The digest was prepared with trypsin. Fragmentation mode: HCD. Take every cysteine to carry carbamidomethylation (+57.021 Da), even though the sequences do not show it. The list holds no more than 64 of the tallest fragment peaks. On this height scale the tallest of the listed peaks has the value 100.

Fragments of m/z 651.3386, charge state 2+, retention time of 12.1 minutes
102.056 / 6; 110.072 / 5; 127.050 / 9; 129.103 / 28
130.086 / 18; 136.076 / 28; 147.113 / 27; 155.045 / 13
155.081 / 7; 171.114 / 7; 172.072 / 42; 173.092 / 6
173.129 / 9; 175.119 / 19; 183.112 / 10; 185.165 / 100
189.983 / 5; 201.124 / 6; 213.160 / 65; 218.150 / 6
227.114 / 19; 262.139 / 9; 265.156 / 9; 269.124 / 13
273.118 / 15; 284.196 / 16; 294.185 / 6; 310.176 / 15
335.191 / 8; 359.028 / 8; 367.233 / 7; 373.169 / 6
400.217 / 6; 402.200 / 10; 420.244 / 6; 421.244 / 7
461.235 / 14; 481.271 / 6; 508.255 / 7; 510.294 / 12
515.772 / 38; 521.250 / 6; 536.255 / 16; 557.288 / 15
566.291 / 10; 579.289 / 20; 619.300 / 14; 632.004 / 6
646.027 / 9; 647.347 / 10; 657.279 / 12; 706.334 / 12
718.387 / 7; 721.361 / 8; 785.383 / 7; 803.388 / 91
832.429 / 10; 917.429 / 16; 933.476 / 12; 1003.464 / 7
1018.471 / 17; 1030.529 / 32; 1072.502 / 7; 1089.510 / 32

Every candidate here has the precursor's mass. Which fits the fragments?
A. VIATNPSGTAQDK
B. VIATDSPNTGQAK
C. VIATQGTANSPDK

Candidate A: VIATNPSGTAQDK.

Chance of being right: 0.99
Annotated peaks: y1-H2O+ = 129.103 | y1-NH3+ = 130.086 | y1+ = 147.113 | internal-AT-H2O = 155.081 | internal-AT = 173.092 | a2+ = 185.165 | b2+ = 213.160 | y2+ = 262.139 | b3+ = 284.196 | b4-H2O+ = 367.233 | y3-NH3+ = 373.169 | internal-IATN = 400.217 | y8++ = 402.200 | y4+ = 461.235 | b5-H2O+ = 481.271 | y11-H2O++ = 536.255 | y6+ = 619.300 | y7+ = 706.334 | y8-H2O+ = 785.383 | y8+ = 803.388 | y9+ = 917.429 | y10+ = 1018.471 | y11-NH3+ = 1072.502 | y11+ = 1089.510